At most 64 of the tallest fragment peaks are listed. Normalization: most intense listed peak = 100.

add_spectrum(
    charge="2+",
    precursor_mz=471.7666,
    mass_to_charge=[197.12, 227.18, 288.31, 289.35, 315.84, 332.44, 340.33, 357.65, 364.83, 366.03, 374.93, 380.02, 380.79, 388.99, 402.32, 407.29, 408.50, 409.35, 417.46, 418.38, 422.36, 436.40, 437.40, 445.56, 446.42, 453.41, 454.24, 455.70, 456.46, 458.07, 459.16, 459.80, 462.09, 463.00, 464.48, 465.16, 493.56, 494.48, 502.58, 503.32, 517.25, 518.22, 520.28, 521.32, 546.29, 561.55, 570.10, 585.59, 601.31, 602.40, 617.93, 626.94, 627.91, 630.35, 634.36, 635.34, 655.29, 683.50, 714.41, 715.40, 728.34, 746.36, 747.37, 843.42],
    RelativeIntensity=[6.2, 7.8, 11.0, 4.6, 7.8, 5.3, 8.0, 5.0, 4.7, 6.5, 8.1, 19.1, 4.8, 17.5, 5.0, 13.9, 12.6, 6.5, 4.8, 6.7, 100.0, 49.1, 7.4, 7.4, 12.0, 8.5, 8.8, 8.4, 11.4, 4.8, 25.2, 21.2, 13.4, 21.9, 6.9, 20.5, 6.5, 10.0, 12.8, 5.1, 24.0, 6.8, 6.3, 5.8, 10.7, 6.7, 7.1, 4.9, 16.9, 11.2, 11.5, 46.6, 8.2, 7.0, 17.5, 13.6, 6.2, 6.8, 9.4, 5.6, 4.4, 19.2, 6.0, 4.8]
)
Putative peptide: VPSLEEIR (prob. 0.95)
PTMs: none
Chemical formula: C41H71N11O14
Calculated mass: 941.5182 Da
Intensity explained: 24%
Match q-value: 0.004
Fragment ions: b2 197.12, y2 288.31, y7²⁺ 422.36, prec-H2O²⁺ 463.00, y4 546.29, b6 655.29, y6-H2O 728.34, y6 746.36, y6 iso1 747.37, y7 843.42

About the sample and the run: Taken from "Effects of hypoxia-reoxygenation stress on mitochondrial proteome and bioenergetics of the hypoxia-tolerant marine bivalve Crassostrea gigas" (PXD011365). organism=Magallana gigas. Sample conditions: material: gill mitochondria; extract: phosphoprotein-enriched mitochondrial proteins. The protease here was trypsin. Fragments were measured at unit resolution, so match them within 0.5 m/z.